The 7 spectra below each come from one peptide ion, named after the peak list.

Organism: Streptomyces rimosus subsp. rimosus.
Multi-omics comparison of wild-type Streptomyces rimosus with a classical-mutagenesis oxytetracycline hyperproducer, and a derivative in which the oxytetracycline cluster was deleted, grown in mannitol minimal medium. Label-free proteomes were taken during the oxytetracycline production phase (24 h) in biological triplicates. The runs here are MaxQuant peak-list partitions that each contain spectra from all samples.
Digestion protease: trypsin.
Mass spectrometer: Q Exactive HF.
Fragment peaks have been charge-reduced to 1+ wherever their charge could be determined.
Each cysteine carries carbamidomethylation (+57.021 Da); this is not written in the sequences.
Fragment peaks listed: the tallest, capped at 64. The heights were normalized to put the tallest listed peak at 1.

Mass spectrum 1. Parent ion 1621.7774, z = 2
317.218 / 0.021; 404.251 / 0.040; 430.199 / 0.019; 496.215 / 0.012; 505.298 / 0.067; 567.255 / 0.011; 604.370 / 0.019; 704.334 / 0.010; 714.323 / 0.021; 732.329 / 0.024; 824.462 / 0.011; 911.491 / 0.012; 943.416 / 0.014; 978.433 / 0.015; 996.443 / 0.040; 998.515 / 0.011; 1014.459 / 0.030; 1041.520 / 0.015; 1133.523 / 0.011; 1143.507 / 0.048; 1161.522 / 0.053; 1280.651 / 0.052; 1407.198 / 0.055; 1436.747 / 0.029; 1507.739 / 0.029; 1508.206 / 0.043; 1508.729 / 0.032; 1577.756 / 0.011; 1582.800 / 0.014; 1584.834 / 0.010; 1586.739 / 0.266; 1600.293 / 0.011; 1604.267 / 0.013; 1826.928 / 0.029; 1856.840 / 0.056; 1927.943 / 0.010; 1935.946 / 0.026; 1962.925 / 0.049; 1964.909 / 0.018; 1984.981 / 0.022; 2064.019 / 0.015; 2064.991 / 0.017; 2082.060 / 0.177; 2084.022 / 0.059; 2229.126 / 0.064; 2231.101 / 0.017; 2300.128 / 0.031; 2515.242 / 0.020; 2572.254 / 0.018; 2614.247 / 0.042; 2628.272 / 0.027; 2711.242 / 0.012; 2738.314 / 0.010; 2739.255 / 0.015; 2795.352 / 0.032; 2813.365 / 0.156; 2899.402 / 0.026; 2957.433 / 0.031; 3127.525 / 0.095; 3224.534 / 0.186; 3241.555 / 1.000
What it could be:
* DIGGSPSGGGGTAFPGTGWFRPGQSSGYVTSLGK (almost certain, 99%)
Modifications: none
Calculated monoisotopic mass: 3241.5429 Da
Precursor error: -0.8 ppm
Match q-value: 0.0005
Source protein: NlpC/P60 domain-containing protein (SRIMR7_26005, A0ABY3Z630)
Residues: 350-383
Fragment ions: 317.218 = y3 | 404.251 = y4 | 430.199 = b5 | 505.298 = y5 | 604.370 = y6 | 824.462 = y8 | 911.491 = y9 | 943.416 = b12 | 996.443 = b13-H2O | 998.515 = y10 | 1014.459 = b13 | 1041.520 = y20^2+ | 1133.523 = a14 | 1143.507 = b14-H2O | 1161.522 = b14 | 1280.651 = y13 | 1407.198 = y29^2+ | 1436.747 = y14 | 1507.739 = y32^2+ | 1826.928 = y17 | 1927.943 = y18 | 1962.925 = b21 | 1984.981 = y19 | 2064.019 = y20-H2O | 2064.991 = y20-NH3 | 2082.060 = y20 | 2229.126 = y21 | 2300.128 = y22 | 2515.242 = y25 | 2572.254 = y26 | 2738.314 = b29 | 2795.352 = y29-H2O | 2813.365 = y29 | 2957.433 = y31 | 3127.525 = y33

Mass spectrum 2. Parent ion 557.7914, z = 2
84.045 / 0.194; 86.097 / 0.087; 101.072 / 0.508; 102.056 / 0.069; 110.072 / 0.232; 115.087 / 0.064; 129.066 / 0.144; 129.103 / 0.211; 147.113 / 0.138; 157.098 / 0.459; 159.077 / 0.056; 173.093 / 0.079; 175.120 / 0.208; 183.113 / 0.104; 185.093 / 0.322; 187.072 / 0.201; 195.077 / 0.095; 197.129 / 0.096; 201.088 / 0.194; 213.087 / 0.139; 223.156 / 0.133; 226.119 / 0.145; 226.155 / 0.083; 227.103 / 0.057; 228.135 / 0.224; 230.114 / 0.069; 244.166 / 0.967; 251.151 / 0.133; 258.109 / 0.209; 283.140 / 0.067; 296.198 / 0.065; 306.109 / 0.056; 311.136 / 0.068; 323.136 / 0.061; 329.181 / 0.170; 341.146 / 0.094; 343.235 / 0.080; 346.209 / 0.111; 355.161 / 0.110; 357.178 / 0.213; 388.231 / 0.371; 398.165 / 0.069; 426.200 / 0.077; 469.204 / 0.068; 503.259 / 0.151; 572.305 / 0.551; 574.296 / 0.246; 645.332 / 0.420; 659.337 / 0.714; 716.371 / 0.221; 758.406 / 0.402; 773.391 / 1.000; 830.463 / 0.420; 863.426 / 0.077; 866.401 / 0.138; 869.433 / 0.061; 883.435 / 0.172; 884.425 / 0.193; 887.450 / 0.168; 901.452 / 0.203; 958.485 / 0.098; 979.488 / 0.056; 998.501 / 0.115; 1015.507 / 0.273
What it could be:
* VGAEVSPEQAK (almost certain, 99%)
Modifications: none
Calculated monoisotopic mass: 1113.5666 Da
Precursor error: +1.5 ppm
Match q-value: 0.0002
Source protein: Endoribonuclease L-PSP (SRIMR7_17825, A0ABY3Z2E4)
Residues: 54-64
Fragment ions: 84.045 = imm E-H2O | 101.072 = imm Q | 102.056 = imm E | 129.103 = a2 | 147.113 = y1 | 157.098 = b2 | 228.135 = b3 | 258.109 = internal GAE | 329.181 = y3-NH3 | 346.209 = y3 | 355.161 = internal PEQ | 357.178 = b4 | 426.200 = internal PEQA | 572.305 = y5 | 659.337 = y6 | 758.406 = y7 | 869.433 = y8-H2O | 887.450 = y8 | 958.485 = y9 | 1015.507 = y10

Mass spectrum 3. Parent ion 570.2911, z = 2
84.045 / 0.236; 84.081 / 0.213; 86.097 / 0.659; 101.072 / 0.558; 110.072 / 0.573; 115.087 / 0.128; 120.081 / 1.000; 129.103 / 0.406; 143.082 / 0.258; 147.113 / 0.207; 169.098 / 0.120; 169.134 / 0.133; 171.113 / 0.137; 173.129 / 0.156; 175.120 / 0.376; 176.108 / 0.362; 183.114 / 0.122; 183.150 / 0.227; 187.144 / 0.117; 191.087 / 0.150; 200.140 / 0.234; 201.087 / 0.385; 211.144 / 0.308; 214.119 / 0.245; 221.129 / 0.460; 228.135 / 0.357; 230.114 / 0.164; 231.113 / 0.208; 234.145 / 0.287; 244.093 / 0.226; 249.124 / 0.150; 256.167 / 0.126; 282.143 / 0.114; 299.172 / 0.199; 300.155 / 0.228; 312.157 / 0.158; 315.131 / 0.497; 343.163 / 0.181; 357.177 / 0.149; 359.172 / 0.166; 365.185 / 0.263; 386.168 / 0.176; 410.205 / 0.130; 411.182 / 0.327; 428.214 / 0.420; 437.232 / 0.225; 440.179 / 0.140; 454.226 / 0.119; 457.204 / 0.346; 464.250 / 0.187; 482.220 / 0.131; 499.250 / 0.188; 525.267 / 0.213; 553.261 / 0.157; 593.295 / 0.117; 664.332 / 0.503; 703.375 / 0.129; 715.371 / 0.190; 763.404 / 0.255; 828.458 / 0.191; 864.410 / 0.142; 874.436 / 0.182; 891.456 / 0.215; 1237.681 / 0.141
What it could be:
* FTQVAEVMSK (almost certain, 99%)
Modifications: none
Calculated monoisotopic mass: 1138.5692 Da
Precursor error: -1.4 ppm
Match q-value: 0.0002
Source protein: GMP reductase (guaB3, A0ABY3ZAC7)
Residues: 146-155
Fragment ions: 84.045 = imm E-H2O | 84.081 = imm K-NH3 | 101.072 = imm Q | 120.081 = imm F | 129.103 = y1-H2O | 147.113 = y1 | 221.129 = a2 | 231.113 = b2-H2O | 234.145 = y2 | 249.124 = b2 | 282.143 = internal VAE-H2O | 299.172 = internal QVA | 300.155 = internal VAE | 359.172 = b3-H2O | 365.185 = y3 | 428.214 = internal QVAE | 437.232 = y8-H2O^2+ | 464.250 = y4 | 593.295 = y5 | 664.332 = y6 | 763.404 = y7 | 874.436 = y8-NH3 | 891.456 = y8

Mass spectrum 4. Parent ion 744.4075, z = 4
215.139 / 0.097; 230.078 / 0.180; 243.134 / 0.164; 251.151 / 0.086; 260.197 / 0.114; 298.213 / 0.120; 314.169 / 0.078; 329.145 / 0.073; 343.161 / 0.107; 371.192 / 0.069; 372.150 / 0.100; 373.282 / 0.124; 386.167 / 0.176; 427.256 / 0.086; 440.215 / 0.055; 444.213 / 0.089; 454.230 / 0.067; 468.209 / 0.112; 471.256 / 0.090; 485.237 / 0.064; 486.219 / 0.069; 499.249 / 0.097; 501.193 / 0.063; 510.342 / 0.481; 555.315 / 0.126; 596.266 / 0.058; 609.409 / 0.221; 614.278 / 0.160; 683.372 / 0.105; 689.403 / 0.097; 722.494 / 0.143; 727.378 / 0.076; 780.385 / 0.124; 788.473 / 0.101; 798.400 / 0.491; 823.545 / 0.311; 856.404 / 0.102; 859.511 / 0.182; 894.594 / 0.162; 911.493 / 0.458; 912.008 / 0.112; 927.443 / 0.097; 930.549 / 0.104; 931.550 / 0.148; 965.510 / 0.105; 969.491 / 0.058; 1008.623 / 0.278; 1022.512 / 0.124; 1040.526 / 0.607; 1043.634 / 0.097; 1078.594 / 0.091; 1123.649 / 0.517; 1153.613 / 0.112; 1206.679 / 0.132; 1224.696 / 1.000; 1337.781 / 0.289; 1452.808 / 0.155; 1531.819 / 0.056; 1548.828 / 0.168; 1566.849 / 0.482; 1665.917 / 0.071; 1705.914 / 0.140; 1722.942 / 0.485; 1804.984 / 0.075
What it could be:
* ALLEQGADIEIVGVNDLTDNATLVHLLK (almost certain, 99%)
Modifications: none
Calculated monoisotopic mass: 2973.6023 Da
Precursor error: -0.5 ppm
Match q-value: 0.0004
Source protein: Glyceraldehyde-3-phosphate dehydrogenase 2 (gap2, A0ABY3Z951)
Residues: 20-47
Fragment ions: 215.139 = internal LT | 230.078 = internal ND | 243.134 = internal LE | 251.151 = internal HL | 260.197 = y2 | 298.213 = b3 | 329.145 = internal VND | 343.161 = internal NDL | 371.192 = internal LEQ | 372.150 = internal QGAD | 373.282 = y3 | 386.167 = internal EQGA | 427.256 = b4 | 510.342 = y4 | 555.315 = b5 | 609.409 = y5 | 683.372 = b7 | 722.494 = y6 | 780.385 = b8-H2O | 798.400 = b8 | 823.545 = y7 | 911.493 = b9 | 1008.623 = y9 | 1022.512 = b10-H2O | 1040.526 = b10 | 1123.649 = y10 | 1153.613 = b11 | 1206.679 = y11-H2O | 1224.696 = y11 | 1337.781 = y12 | 1452.808 = y13 | 1548.828 = y14-H2O | 1566.849 = y14 | 1665.917 = y15 | 1705.914 = y16-NH3 | 1722.942 = y16 | 1804.984 = y17-NH3

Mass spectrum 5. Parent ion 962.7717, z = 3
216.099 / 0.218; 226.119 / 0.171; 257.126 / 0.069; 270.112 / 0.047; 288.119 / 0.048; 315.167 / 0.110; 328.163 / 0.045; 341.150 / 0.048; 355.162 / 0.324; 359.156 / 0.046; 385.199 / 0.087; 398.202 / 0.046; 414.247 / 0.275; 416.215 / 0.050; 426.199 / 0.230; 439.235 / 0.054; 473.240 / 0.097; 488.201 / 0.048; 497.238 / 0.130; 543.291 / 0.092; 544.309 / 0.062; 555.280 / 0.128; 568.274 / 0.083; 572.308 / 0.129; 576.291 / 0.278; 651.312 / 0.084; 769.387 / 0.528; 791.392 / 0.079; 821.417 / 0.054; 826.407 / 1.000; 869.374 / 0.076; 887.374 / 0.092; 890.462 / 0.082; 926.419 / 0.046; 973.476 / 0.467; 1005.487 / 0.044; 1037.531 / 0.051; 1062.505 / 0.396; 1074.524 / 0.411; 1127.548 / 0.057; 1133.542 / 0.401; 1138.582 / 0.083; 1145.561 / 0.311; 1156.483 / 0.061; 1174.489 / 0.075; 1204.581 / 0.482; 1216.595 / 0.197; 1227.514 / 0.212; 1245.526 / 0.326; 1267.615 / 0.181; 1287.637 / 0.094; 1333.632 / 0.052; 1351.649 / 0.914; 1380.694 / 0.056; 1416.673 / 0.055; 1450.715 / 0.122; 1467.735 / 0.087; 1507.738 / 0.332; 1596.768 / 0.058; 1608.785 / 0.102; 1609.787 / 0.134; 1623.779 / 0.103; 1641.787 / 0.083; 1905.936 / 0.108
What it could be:
* GETAEGEGGVDTAAPQEAAATFGPEEPAAR (almost certain, 99%)
Modifications: none
Calculated monoisotopic mass: 2885.2951 Da
Precursor error: -0.6 ppm
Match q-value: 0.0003
Source protein: NADH-quinone oxidoreductase subunit I (nqo7, A0ABY3Z3C6)
Residues: 182-211
Fragment ions: 226.119 = internal PQ | 270.112 = b3-H2O | 288.119 = b3 | 315.167 = internal AAAT | 341.150 = b4-H2O | 355.162 = internal PQE | 359.156 = b4 | 385.199 = y7^2+ | 414.247 = y4 | 426.199 = internal APQE | 488.201 = b5 | 497.238 = internal PQEAA | 543.291 = y5 | 568.274 = internal PQEAAA | 769.387 = y7 | 826.407 = y8 | 869.374 = b10-H2O | 887.374 = b10 | 973.476 = y9 | 1074.524 = y10 | 1127.548 = y11-H2O | 1145.561 = y11 | 1156.483 = b13-H2O | 1174.489 = b13 | 1216.595 = y12 | 1227.514 = b14-H2O | 1245.526 = b14 | 1287.637 = y13 | 1416.673 = y14 | 1623.779 = y16-H2O | 1641.787 = y16

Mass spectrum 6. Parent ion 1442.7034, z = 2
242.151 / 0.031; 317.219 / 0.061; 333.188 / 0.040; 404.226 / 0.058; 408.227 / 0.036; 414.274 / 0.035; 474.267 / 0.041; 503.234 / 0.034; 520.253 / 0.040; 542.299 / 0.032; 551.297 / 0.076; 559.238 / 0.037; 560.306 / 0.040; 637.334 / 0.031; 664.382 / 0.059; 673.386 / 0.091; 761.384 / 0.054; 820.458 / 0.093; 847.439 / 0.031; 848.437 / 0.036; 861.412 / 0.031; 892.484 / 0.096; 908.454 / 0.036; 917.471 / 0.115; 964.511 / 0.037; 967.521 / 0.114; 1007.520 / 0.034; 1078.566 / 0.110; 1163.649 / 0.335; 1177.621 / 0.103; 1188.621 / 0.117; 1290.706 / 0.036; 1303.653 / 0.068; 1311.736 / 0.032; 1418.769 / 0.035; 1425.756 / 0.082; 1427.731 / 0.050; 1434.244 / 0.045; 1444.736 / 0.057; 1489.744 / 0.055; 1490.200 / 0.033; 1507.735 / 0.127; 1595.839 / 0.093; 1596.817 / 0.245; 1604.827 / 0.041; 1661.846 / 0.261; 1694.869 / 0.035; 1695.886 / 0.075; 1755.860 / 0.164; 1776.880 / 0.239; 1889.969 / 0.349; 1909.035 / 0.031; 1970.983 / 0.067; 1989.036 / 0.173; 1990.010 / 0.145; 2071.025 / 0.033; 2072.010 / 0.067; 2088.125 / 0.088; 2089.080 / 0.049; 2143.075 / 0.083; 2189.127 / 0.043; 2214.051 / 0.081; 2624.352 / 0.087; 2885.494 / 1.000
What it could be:
* TIDNDIAATDVTFGFDTAVGVATDALDR (highly likely, 90%)
Modifications: none
Calculated monoisotopic mass: 2883.3774 Da
Precursor error: +5.1 ppm
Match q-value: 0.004
Source protein: ATP-dependent 6-phosphofructokinase (pfkA2, A0ABY3ZCT0)
Residues: 125-152
Fragment ions: 474.267 = y4 | 559.238 = b5 | 761.384 = y7 | 917.471 = y9 | 1188.621 = y12 | 1303.653 = y13 | 1489.744 = y15-H2O | 1507.735 = y15 | 1755.860 = y17 | 2071.025 = y20
Apparently also in the isolation window: FYTSEGNYDLVGNNFPVFFIQDGIK (2+, m/z 1442.70): 317.219 = y3 | 560.306 = y5 | 673.386 = y6 | 820.458 = y7 | 967.521 = y8 | 1163.649 = y10

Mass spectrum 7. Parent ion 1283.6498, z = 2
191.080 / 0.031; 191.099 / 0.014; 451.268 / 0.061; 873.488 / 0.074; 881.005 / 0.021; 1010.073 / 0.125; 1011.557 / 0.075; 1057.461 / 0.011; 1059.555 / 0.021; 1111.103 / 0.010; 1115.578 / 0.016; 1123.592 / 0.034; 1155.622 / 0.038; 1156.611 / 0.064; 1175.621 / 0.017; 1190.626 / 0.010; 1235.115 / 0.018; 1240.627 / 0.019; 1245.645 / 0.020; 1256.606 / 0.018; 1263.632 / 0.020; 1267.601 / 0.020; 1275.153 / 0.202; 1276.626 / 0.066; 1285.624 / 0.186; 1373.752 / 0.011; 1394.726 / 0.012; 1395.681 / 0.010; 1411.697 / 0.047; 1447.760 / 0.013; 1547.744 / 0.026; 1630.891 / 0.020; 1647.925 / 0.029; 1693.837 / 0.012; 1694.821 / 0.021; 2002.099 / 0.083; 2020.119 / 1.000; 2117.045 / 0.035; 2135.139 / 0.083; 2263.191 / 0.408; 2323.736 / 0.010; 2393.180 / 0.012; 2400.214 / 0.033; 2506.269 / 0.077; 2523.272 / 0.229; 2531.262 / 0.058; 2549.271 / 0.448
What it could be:
* STDEDGTTIHVVRPGQPPVEIYR (highly likely, 90%)
Modifications: none
Calculated monoisotopic mass: 2565.2823 Da
Precursor error: +1.1 ppm
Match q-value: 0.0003
Source protein: Prolyl endopeptidase (SRIMR7_18080, A0ABY3Z171)
Residues: 149-171
Fragment ions: 451.268 = y3 | 873.488 = y7 | 1010.073 = y18^2+ | 1057.461 = b10 | 1123.592 = y20-NH3^2+ | 1155.622 = y10 | 1275.153 = parent-NH3^2+ | 1411.697 = b13 | 1547.744 = b15-H2O | 1693.837 = b16 | 2002.099 = y18-NH3 | 2263.191 = y20